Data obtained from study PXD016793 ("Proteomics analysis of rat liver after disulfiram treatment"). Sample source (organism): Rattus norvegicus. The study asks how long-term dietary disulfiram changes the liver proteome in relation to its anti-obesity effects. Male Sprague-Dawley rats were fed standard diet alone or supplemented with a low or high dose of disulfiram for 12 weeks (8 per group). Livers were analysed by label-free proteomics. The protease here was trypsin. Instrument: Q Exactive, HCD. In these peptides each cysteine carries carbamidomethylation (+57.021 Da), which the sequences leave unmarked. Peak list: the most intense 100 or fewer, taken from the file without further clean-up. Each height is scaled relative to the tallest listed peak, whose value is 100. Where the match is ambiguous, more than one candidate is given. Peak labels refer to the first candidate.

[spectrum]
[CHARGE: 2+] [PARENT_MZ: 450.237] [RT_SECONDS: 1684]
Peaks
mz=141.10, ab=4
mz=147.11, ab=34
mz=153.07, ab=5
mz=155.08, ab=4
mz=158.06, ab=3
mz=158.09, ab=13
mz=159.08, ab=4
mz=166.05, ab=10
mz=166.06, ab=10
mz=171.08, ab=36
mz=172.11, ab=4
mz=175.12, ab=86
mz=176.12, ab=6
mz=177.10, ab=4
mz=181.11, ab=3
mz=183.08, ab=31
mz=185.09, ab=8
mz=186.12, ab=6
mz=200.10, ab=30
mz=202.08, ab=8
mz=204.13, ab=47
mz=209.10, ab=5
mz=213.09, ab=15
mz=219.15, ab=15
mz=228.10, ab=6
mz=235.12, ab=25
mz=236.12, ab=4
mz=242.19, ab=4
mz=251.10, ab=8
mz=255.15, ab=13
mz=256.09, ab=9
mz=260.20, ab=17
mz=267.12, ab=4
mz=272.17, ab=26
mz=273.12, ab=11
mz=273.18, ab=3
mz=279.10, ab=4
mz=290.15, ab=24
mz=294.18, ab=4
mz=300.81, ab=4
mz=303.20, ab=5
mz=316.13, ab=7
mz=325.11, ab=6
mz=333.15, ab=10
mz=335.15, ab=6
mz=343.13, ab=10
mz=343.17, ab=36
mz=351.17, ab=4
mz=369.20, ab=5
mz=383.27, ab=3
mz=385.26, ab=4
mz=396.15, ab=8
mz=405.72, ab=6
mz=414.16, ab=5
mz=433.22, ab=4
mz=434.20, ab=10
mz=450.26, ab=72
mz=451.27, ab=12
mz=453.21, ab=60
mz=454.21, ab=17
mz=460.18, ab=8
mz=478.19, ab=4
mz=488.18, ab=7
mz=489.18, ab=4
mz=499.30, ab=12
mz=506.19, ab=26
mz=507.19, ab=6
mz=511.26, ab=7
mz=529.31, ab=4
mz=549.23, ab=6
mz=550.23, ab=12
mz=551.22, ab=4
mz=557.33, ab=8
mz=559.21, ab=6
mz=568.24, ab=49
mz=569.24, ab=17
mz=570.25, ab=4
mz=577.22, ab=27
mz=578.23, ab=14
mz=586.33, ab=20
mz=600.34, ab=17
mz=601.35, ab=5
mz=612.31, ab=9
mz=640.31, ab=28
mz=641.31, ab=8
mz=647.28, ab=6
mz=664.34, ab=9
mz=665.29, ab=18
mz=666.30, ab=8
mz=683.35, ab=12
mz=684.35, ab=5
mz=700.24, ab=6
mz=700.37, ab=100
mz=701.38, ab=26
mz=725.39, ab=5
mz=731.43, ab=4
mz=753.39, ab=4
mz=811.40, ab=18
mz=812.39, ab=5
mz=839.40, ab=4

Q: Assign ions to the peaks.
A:
| m/z | ion |
|---|---|
| 158.09 | y1-17 |
| 172.11 | a2 |
| 175.12 | y1 |
| 176.12 | y1 M+1 |
| 183.08 | b2-17 |
| 200.10 | b2 |
| 255.15 | y2-17 |
| 272.17 | y2 |
| 316.13 | int NSN |
| 385.26 | y3 |
| 405.72 | y7-18^2 |
| 499.30 | y4 |
| 586.33 | y5 |
| 683.35 | y6-17 |
| 700.37 | y6 |
| 701.38 | y6 M+1 |

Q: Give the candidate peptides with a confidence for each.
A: AQNSNLPR (very high)
Apparently also in the isolation window: RADPAELK (2+, m/z 450.25): y1 147.11, y2 260.20, b3 343.17, b5 511.26, y5 557.33, b6 640.31, b7 753.39